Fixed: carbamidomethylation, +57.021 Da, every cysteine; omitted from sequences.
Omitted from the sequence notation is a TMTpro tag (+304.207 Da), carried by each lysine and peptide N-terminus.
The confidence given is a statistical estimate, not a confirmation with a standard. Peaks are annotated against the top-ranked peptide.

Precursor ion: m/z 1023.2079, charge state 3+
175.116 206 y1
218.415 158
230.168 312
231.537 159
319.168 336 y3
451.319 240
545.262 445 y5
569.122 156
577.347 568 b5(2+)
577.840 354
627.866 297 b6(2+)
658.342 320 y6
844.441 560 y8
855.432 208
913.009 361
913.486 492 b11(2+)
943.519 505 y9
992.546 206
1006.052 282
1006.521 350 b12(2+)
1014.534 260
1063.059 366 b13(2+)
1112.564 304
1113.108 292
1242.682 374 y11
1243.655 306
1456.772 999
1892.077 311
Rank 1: MGLKDTPTQ[+0.9840]EDWLVSVLPEGSR [0.60] or MGLKDTPTQEDWLVSVLPEGSR via the M+1 peak [0.25]
The extra dalton could be deamidation or an isotope peak.
Observed mass: 3066.602 Da

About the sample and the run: Species in the dataset: Homo sapiens and Bos taurus. The study develops a post-labelling treatment to reverse over-labelling of serine, threonine and tyrosine residues by NHS-ester isobaric (TMT) reagents, aiming to improve identification and quantitation. A BSA/casein digest was treated with methanol, ammonium hydroxide, hydroxylamine or methylamine, and TMTpro-labelled Expi293 human cell peptides were quenched with Tris, hydroxylamine or methylamine, then pooled and phospho-enriched to test compatibility with phosphopeptides. Recorded for this sample: strain: Expi293; material: cell line tryptic peptides; treatment: Tris quench. Digestion of the proteins employed trypsin. Run on Orbitrap Ascend, fragmented with HCD.